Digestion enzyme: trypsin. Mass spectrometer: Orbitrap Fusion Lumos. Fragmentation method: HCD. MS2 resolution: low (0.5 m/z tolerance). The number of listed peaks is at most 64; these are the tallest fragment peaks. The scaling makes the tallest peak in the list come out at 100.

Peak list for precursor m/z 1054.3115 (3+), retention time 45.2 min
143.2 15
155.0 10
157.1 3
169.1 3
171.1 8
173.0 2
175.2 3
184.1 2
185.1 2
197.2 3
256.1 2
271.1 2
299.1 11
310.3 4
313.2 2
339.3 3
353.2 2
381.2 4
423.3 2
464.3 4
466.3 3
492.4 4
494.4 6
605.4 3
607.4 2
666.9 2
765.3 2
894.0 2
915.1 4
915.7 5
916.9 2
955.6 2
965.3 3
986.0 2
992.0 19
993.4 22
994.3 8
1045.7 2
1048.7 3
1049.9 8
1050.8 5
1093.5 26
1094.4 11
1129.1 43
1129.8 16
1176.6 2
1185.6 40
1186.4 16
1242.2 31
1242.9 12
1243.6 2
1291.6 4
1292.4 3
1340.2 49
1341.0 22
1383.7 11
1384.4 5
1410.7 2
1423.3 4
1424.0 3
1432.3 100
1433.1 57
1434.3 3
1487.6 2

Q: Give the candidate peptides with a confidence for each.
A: GIQPSPVLLASLGVGLLTLLGLALGTYLVRR
Confidence in the match: confident, 99%

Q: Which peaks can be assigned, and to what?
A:
143.2 → a2
157.1 → y1-H2O
171.1 → b2
175.2 → y1
271.1 → a3
299.1 → b3
313.2 → y2-H2O
466.3 → b5-NH3
915.1 → y17^2
993.4 → y19^2
1049.9 → y20^2
1093.5 → y21^2
1129.1 → y22^2
1185.6 → y23^2
1242.2 → y24^2
1291.6 → y25^2
1340.2 → y26^2
1383.7 → y27^2
1432.3 → y28^2

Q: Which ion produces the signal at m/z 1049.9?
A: At m/z 1049.9 the ion is y20^2, which denotes the last 20 residues (LGVGLLTLLGLALGTYLVRR), charge 2+.

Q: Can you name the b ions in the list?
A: b2 and b3.

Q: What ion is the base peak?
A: The peak at m/z 1432.3 belongs to y28^2, i.e. the last 28 residues (PSPVLLASLGVGLLTLLGLALGTYLVRR), charge 2+.